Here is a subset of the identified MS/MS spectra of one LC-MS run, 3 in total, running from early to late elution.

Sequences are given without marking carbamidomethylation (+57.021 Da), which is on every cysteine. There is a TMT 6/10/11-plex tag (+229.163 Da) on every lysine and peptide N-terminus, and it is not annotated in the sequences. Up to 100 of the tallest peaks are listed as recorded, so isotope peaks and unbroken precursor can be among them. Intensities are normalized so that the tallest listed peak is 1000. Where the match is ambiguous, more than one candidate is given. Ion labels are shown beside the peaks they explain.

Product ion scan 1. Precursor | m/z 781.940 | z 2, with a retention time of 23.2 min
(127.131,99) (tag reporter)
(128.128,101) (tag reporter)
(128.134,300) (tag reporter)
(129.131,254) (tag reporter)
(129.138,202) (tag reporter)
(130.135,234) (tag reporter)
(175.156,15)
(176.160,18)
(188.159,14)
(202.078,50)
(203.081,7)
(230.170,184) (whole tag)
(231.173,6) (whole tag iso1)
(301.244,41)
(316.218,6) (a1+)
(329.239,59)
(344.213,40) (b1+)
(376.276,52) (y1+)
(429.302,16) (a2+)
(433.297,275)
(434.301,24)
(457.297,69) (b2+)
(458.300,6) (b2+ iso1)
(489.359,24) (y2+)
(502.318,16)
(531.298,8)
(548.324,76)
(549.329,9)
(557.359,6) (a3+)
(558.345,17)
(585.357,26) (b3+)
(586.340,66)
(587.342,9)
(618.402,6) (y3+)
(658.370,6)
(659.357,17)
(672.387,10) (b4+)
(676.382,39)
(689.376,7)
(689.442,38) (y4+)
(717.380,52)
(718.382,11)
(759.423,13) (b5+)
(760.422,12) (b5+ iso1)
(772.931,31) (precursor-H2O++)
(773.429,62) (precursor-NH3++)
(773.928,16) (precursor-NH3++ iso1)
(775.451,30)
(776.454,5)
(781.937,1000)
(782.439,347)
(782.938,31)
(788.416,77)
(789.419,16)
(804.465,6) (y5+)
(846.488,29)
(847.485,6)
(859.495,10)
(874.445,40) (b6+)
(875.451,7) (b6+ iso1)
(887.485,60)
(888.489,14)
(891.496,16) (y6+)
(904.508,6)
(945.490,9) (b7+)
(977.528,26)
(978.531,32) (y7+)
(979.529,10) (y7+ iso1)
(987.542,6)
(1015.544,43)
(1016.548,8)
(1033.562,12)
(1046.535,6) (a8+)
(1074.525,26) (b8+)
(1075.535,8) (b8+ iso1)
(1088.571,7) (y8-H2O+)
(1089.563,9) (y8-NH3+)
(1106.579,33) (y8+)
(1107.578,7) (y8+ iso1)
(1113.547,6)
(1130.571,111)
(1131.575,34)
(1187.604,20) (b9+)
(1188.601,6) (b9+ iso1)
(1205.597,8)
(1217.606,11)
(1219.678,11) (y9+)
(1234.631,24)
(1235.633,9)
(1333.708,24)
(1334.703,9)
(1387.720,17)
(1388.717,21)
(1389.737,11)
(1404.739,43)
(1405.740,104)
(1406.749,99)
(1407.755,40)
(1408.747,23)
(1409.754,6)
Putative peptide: NLQSSDAELK [0.99]
Molecular formula: C61[13C]8H117N15[15N]2O23
Cleavages seen: 9 of 9
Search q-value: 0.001
Residues the ladder does not order: none

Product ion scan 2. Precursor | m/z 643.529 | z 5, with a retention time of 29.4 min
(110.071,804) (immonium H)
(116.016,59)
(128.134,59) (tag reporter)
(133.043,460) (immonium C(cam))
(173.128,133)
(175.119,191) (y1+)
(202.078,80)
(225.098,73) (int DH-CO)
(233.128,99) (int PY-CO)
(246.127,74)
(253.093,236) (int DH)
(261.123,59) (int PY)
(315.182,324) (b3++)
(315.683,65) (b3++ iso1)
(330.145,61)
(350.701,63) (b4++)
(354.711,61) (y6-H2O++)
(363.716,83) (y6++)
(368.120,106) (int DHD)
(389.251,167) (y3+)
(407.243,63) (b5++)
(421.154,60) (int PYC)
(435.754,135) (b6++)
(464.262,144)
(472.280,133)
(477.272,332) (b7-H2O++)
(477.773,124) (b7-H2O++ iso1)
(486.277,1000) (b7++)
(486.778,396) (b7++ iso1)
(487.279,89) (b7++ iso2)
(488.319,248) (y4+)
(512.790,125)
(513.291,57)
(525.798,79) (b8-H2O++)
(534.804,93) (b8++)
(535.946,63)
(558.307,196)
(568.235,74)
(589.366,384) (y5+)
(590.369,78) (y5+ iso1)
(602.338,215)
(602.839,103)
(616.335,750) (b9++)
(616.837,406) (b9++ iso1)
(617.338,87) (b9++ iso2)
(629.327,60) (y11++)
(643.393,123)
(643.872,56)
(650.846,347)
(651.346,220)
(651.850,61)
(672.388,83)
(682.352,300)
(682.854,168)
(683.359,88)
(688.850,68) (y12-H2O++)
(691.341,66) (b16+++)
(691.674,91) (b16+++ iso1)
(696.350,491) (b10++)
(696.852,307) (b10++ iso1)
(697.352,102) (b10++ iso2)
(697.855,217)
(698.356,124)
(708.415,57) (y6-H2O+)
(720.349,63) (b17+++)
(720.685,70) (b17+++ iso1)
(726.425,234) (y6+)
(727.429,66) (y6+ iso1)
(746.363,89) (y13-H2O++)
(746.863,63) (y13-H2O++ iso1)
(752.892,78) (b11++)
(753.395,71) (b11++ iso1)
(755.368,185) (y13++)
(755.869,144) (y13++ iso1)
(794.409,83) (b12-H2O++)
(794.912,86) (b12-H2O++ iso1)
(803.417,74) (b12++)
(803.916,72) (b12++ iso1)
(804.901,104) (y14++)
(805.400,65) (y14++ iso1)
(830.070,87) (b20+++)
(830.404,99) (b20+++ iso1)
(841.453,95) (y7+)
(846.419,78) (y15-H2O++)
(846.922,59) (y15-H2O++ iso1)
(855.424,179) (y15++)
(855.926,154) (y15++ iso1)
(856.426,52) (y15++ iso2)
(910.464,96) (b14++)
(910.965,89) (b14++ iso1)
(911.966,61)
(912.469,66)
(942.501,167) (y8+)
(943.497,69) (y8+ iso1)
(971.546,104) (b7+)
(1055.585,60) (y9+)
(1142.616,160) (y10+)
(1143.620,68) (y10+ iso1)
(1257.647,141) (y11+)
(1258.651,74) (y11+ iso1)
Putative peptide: RQDAIGTPYCITVDHDSLTDHTVTIR [0.99]
Molecular formula: C134[13C]4H222N39[15N]O46S
Cleavages seen: 22 of 25
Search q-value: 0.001
Protein: Glycine--tRNA ligase (glyQS, A0A1Z3W6S5)
Residues the ladder does not order: R1-D3, T24-I25

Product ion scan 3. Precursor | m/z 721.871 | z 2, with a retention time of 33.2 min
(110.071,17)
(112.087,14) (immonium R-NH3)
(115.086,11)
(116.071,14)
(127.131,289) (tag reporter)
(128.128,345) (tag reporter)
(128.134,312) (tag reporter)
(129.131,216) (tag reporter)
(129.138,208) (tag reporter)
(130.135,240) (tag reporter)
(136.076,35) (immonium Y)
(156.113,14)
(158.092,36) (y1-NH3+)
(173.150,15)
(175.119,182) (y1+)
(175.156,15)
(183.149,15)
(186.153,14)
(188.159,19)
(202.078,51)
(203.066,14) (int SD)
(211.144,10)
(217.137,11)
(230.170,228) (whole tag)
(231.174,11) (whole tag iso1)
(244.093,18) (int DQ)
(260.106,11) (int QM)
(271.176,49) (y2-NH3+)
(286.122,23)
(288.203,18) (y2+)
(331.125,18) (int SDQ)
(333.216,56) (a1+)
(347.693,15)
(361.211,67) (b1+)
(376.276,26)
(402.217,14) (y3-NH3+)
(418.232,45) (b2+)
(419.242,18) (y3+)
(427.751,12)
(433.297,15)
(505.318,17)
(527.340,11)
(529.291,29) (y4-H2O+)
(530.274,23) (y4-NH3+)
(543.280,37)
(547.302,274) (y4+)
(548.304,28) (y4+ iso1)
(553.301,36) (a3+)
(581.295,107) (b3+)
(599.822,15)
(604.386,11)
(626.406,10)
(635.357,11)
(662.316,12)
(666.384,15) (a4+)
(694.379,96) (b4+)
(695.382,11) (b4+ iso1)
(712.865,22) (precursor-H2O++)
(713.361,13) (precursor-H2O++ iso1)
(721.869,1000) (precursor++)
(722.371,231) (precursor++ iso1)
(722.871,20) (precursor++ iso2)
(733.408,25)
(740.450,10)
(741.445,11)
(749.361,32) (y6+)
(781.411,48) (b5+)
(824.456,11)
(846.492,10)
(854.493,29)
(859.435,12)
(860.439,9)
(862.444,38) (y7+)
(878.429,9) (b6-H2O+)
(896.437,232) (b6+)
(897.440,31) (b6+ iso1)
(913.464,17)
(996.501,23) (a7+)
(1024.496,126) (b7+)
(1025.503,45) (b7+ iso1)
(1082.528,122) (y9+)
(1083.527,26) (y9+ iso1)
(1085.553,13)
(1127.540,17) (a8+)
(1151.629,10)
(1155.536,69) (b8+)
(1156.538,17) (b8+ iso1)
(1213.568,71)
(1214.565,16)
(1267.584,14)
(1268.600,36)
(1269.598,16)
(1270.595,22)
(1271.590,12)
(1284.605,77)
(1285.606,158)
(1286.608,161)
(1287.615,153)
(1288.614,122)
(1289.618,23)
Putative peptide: MGYLSDQMLR [0.99]
Molecular formula: C59[13C]4H104N15[15N]O18S2
Cleavages seen: 9 of 9
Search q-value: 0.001
Residues the ladder does not order: none

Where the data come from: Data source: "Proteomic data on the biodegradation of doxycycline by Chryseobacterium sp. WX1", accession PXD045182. Species: Chryseobacterium sp. P567. The sample: strain: WX1; material: cells; time: 24 h; medium: doxycycline degradation medium. Enzyme: trypsin. Measured on Orbitrap Exploris 480 (HCD).